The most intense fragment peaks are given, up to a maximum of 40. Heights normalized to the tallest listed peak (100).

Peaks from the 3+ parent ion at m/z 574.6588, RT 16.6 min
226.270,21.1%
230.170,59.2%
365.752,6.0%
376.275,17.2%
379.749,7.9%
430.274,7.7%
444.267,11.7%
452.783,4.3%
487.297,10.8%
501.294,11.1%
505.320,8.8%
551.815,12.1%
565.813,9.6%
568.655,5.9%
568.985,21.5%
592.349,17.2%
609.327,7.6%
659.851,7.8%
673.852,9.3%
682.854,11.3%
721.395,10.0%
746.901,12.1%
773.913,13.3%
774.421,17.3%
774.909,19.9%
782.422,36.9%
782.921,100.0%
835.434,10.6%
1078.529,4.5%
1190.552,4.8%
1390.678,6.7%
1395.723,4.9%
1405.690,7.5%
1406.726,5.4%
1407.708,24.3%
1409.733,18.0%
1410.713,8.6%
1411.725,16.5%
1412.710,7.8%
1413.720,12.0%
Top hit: [+229.1629]-GK[+229.1629]NENESEK[+229.1629]
Reliability: 0.99
Molecular formula: C64[13C]12H127N16[15N]3O25 | Calculated mass: 1720.9564 Da | Cleavages seen: 7 of 8 | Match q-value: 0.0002 | Observed mass: 1720.955 Da | Residues the ladder does not order: G1-K2
Peaks accounted for:
* 376.275 = y(1)
* 505.320 = y(2)
* 592.349 = y(3)
* 721.395 = y(4)
* 835.434 = y(5)
* 1078.529 = y(7)
* 379.749 = b(3)^2
* 444.267 = b(4)^2
* 501.294 = b(5)^2
* 565.813 = b(6)^2
* 609.327 = b(7)^2
* 673.852 = b(8)^2
* 568.655 = prec-H2O^3
* 568.985 = prec-NH3^3
* 230.170 = cleaved tag

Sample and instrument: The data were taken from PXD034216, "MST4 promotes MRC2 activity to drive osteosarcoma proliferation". This sample is of Homo sapiens origin. Conditions of this sample: strain: SaOS-2; material: osteosarcoma cells; tmt mix: MST4 overexpression and empty vector control, three replicates each. The peptides come from proteins digested with trypsin. Instrument: Orbitrap Fusion, HCD.